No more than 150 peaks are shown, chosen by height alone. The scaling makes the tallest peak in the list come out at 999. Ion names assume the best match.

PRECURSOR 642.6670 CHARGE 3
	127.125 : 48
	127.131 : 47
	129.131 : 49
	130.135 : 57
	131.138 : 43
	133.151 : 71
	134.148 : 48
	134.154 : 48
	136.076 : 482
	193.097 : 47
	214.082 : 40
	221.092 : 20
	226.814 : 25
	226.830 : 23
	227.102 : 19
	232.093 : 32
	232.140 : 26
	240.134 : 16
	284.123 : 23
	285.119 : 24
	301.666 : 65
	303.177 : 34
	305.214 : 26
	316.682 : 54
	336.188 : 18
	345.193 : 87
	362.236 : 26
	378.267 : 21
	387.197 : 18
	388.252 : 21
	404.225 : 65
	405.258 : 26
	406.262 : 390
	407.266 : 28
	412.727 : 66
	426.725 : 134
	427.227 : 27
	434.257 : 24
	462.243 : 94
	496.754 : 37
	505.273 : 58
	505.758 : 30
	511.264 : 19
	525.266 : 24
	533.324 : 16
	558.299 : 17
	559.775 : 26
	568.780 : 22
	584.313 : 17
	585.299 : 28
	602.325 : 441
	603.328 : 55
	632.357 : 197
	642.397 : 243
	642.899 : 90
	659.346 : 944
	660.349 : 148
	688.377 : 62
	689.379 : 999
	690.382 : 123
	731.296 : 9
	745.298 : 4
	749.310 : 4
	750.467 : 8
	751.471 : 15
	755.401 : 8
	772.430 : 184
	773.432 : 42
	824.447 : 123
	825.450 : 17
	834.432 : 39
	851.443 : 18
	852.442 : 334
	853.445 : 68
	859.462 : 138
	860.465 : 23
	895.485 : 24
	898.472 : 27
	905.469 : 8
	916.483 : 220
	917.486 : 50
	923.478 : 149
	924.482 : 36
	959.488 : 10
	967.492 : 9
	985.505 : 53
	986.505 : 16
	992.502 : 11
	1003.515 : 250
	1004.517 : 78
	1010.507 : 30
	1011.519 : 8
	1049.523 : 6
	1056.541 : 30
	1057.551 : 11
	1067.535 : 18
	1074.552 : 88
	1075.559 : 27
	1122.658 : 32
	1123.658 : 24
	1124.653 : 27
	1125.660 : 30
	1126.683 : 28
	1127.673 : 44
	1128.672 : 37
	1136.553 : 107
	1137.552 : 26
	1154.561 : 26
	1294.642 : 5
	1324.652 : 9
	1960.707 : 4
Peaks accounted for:
- 127.125: reporter ion
- 127.131: reporter ion
- 129.131: reporter ion
- 130.135: reporter ion
- 131.138: reporter ion
- 133.151: reporter ion
- 134.148: reporter ion
- 134.154: reporter ion
- 136.076: imm. Y
- 193.097: internal-GY-CO
- 214.082: internal-SGS-H2O
- 221.092: internal-GY
- 227.102: internal-PE
- 232.093: internal-SGS
- 232.140: y2
- 284.123: internal-PEG
- 301.666: y6²⁺
- 303.177: y3
- 305.214: intact tag
- 378.267: a1
- 387.197: y4-NH3
- 404.225: y4
- 406.262: b1
- 407.266: b1+i
- 505.273: y5
- 584.313: y6-H2O
- 585.299: y6-NH3
- 602.325: y6
- 603.328: y6+i
- 632.357: b3
- 659.346: y7
- 660.349: y7+i
- 689.379: b4
- 690.382: b4+i
- 755.401: y8-NH3
- 772.430: y8
- 773.432: y8+i
- 824.447: a5
- 825.450: a5+i
- 834.432: b5-H2O
- 852.442: b5
- 853.445: b5+i
- 859.462: y9
- 860.465: y9+i
- 895.485: a6
- 898.472: y10-H2O
- 905.469: b6-H2O
- 916.483: y10
- 917.486: y10+i
- 923.478: b6
- 924.482: b6+i
- 985.505: y11-H2O
- 986.505: y11-H2O+i
- 992.502: b7-H2O
- 1003.515: y11
- 1004.517: y11+i
- 1010.507: b7
- 1011.519: b7+i
- 1049.523: b8-H2O
- 1056.541: y12-H2O
- 1057.551: y12-H2O+i
- 1067.535: b8
- 1074.552: y12
- 1075.559: y12+i
- 1136.553: b9-H2O
- 1137.552: b9-H2O+i
- 1154.561: b9
- 1294.642: y14
Interpretation: (tmtpro)-TPEGYASGSLGPTTAGR
Reliability: near certain, 99%
Modified residues: a TMTpro tag on the N-terminus; Molecular formula: C76[13C]7H133N21[15N]2O29; Monoisotopic mass: 1924.9815 Da; Share of listed intensity explained: 82%; Cleavages seen: 14 of 16; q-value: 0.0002; Precursor neutral mass: 1924.979 Da

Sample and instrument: Digestion protease: trypsin. The spectra were recorded on Orbitrap Fusion Lumos.